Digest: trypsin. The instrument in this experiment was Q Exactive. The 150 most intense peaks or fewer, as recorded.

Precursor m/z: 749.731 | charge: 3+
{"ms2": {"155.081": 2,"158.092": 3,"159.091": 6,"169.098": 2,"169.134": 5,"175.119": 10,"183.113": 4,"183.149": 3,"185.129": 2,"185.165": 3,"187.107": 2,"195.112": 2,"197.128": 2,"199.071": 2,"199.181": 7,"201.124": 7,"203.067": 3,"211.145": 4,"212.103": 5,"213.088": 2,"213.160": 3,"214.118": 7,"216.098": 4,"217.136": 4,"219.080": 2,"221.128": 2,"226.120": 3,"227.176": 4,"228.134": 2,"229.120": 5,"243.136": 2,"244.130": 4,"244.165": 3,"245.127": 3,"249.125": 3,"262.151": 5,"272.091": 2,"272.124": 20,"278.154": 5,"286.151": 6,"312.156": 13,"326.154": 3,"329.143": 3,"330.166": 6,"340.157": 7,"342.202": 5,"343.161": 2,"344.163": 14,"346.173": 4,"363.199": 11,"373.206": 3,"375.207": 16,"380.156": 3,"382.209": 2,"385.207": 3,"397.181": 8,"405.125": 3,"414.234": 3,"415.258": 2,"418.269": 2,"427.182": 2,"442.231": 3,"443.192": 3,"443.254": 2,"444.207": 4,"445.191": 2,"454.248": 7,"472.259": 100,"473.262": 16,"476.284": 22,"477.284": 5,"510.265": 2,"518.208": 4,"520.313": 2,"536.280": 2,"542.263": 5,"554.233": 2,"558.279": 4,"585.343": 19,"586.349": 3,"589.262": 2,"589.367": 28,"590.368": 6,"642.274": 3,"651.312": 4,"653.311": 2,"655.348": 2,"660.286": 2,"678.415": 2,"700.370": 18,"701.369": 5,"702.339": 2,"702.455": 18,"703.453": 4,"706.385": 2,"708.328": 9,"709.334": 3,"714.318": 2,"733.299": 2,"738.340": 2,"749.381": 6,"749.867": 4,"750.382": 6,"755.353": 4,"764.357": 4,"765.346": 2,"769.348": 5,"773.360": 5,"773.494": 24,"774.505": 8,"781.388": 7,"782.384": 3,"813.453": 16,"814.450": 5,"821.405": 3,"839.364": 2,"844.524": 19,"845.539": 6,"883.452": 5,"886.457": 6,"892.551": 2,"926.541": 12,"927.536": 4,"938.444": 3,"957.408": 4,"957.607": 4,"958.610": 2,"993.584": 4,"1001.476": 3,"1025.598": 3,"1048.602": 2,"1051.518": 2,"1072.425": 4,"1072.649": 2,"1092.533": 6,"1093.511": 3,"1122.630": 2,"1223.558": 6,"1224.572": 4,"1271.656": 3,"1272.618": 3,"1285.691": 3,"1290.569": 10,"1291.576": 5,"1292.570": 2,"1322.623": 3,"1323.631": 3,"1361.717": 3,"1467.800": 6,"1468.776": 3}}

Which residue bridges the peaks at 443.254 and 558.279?
The spacing of 115.025 matches aspartate (D), whose residue mass is 115.027.

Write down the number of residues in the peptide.
Number of residues: 21.

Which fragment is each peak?
589.367 is y5+, 773.494 is y7+, 476.284 is y4+, 844.524 is y8+, 702.455 is y6+, 312.156 is b3-H2O+, 363.199 is y3+, 175.119 is y1+, 1290.569 is b12+, 201.124 is b2+, 886.457 is b8+, 330.166 is b3+, 590.368 is y5+ iso1, 262.151 is y2+, 1291.576 is b12+ iso1, 477.284 is y4+ iso1, 773.360 is b7+, 703.453 is y6+ iso1, 183.113 is b2-H2O+, 957.607 is y9+, 346.173 is y3-NH3+, 558.279 is b5+, 755.353 is b7-H2O+, 444.207 is internal IDSQ, 1001.476 is b9+, 245.127 is y2-NH3+, 405.125 is internal DSSD, 158.092 is y1-NH3+, 1361.717 is y13+, 445.191 is internal SEID, 958.610 is y9+ iso1, 443.254 is b4+, 415.258 is a4+, 1292.570 is b12+ iso2, 1072.649 is y10+

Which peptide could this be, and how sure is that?
LSEIDSQIDSSDLAAILLTSR, probability 0.99
Probably mixed in: GDVLGPNQPVDMVLLDIPPMK [z=3] - 272.124 is b3+, 278.154 is y2+, 375.207 is y3+, 385.207 is b4+, 442.231 is b5+, 472.259 is y4+, 585.343 is y5+, 700.370 is y6+, 781.388 is b8+, 813.453 is y7+, 926.541 is y8+, 1092.533 is b11+, 1467.800 is y13+